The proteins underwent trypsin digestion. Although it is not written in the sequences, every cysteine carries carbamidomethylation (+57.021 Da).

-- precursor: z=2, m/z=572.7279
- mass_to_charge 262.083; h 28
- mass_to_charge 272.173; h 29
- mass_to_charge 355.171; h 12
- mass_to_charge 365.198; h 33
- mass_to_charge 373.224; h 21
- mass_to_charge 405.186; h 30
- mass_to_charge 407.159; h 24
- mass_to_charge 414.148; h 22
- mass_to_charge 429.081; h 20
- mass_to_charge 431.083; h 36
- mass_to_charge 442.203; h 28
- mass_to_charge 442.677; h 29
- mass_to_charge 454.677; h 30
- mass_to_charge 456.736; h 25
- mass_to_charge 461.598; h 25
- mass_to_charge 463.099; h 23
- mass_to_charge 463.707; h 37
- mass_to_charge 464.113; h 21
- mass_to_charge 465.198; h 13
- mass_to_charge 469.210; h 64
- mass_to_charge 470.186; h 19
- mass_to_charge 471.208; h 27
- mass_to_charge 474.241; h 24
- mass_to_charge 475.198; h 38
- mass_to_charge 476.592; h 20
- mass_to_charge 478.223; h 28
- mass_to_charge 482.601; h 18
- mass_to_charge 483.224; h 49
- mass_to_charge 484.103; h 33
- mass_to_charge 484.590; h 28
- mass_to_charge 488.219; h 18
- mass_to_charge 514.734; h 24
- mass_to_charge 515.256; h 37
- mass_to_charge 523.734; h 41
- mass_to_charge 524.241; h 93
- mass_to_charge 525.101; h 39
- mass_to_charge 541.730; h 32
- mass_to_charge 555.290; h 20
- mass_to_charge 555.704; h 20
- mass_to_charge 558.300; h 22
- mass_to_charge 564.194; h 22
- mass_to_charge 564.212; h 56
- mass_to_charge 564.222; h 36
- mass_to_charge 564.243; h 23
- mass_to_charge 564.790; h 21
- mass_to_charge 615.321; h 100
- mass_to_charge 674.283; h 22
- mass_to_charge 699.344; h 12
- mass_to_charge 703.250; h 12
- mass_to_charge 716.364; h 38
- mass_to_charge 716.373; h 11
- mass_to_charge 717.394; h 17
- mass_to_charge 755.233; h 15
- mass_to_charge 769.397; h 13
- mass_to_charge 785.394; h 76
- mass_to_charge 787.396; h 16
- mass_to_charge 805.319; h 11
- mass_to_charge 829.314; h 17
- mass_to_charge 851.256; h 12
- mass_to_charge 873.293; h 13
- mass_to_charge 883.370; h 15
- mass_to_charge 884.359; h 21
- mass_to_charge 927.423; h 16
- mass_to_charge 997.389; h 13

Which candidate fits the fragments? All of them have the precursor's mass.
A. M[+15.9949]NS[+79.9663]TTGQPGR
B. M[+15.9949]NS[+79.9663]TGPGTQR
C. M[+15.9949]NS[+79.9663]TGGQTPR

C, i.e. M[+15.9949]NS[+79.9663]TGGQTPR.

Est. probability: 99%
Peak identities: 615.32 y6, 785.39 y8-98, 564.21 precursor-17^2, 523.73 precursor-98^2, 716.36 y7, 272.17 y2, 262.08 b2, 558.30 y5, 373.22 y3, 429.08 b3, 883.37 y8, 873.29 b8, 699.34 y7-17